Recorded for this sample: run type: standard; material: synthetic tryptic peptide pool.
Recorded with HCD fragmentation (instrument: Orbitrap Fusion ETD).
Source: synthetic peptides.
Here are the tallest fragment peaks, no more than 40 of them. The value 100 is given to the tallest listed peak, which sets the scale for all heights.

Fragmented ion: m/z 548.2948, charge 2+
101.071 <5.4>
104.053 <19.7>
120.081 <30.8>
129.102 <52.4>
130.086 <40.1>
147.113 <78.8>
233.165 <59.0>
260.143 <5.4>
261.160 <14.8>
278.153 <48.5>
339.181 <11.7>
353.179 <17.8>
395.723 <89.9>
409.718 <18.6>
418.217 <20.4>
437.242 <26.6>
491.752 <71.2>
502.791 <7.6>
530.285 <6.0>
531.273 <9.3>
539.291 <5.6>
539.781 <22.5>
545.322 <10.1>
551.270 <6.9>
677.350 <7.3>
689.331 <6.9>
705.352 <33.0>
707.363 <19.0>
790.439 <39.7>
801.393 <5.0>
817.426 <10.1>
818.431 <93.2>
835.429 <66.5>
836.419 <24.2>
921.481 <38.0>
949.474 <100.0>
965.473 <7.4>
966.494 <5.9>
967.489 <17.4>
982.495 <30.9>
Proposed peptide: LFQRC[+57.0215]LMK (near certain)
Mods: carbamidomethylation on C5
Formula: C48H82N14O11S2
Calculated mass: 1094.5729 Da
Bonds covered: 7 of 7
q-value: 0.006
Observed mass: 1094.575 Da
Residues whose order the peaks leave open: none
Peak identities: y1 +K 147.11; y2 +M 278.15; y4 +C[+57.0215]L 551.27; y5 +R 707.36; y6 +Q 835.43; y6^2 418.22; y7 +F 982.50; y7^2 491.75; b2 +LF 261.16; b4 +QR 545.32; b5 +C[+57.0215] 705.35; b5^2 353.18; b6 +L 818.43; b6^2 409.72; b7 +M 949.47; y1-H2O 129.10; y1-NH3 130.09; y2-H2O 260.14; y7-NH3 965.47; a2 233.17; a6 790.44; a7 921.48; precursor-H2O^2 539.29; precursor-NH3^2 539.78; imm(Q) 101.07; imm(M) 104.05; imm(F) 120.08